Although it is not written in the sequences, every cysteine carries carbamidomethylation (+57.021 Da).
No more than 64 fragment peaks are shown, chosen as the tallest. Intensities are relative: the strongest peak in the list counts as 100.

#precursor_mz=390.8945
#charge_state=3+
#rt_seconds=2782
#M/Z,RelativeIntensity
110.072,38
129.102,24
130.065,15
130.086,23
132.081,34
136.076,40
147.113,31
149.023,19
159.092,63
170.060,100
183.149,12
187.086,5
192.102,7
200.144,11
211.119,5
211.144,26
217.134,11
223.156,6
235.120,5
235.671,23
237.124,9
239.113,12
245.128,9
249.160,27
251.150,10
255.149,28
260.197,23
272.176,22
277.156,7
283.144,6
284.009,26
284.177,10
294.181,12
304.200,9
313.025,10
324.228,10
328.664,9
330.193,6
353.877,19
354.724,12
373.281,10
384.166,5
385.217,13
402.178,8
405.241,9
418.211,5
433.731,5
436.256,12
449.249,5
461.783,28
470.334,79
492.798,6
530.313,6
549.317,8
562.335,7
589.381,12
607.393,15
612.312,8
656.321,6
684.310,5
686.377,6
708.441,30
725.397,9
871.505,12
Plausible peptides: {"WLYTHPLIK": "high"}
Modifications: none
Molecular formula: C59H87N13O12
Theoretical neutral mass: 1169.6597 Da
Precursor error: +1.7 ppm
Protein match: Cytosolic arginine sensor for mTORC1 subunit 1 (CASTOR1, Q8WTX7)
Protein positions: 21-29
Protein's organism: Homo sapiens
Neutral mass: 1169.662 Da
Fragment matches: 110.072 = H immonium, 129.102 = y1-H2O, 130.086 = y1-NH3, 136.076 = Y immonium, 147.113 = y1, 159.092 = W immonium, 183.149 = internal PL-CO, 211.119 = internal TH-CO, 211.144 = internal PL, 235.120 = internal HP, 235.671 = y4^2+, 239.113 = internal TH, 249.160 = internal LY-CO, 260.197 = y2, 272.176 = a2, 277.156 = internal LY, 304.200 = y5^2+, 324.228 = internal PLI, 354.724 = y6^2+, 373.281 = y3, 384.166 = internal YTH-H2O, 385.217 = precursor-NH3^3+, 402.178 = internal YTH, 436.256 = y7^2+, 449.249 = internal THPL, 470.334 = y4, 492.798 = y8^2+, 607.393 = y5, 708.441 = y6, 871.505 = y7

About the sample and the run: In terms of species, the sample is from Homo sapiens. Precursor fragmentation: HCD.